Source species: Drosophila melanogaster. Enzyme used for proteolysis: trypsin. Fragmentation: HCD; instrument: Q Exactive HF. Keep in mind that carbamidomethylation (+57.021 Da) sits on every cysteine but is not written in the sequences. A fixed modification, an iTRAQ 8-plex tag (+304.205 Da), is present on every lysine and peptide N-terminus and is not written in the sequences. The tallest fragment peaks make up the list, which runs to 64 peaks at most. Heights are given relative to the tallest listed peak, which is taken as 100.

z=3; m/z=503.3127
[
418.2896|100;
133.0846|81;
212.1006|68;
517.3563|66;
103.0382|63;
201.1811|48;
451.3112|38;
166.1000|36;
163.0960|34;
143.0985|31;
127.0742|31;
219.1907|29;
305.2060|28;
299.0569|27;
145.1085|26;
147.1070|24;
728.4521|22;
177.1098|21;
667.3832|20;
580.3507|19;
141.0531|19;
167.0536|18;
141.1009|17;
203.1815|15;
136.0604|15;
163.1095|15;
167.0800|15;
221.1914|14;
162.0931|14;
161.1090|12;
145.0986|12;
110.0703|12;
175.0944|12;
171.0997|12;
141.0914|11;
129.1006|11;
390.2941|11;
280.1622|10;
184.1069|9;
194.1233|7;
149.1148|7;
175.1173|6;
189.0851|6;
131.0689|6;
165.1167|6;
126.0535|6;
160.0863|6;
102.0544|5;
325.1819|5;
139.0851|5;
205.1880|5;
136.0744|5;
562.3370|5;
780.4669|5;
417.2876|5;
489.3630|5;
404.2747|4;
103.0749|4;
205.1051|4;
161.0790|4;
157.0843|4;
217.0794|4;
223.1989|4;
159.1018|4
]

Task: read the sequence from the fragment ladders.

Neutral mass 1506.916 Da (precursor m/z 503.3127, 3+).

From the C-terminus, the y series, with water plus one proton (19.018) as its origin:
y1 451.3112: +432.2934 = K(+304.21)
y2 580.3507: +129.0395 = E
y3 667.3832: +87.0325 = S
y4 780.4669: +113.0837 = L/I
Mass difference, last y ion to MH+: 727.46 = a gap, not read here

b series read N-terminus first; origin at a proton (1.007):
b1 418.2896: +417.2823 = L/I with the terminal +304.21
b2 517.3563: +99.0667 = V
b4 728.4521: +211.0958 = possibly N + P (order not shown)

Partial sequence: LV[211.0958 Da]LSEK. Leu and Ile weigh the same, so both are written L.

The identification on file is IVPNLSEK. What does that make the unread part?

PN accounts for the 211.0958 gap (calc. 211.096).
The peptide's calculated mass is 1506.923 Da.

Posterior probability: 0.99
Marked peaks: 418.2896 (b1), 517.3563 (b2), 451.3112 (y1), 305.2060 (intact tag), 728.4521 (b4), 667.3832 (y3), 580.3507 (y2), 390.2941 (a1), 102.0544 (imm(E)), 325.1819 (int(PNL)), 562.3370 (y2-18), 780.4669 (y4), 489.3630 (a2)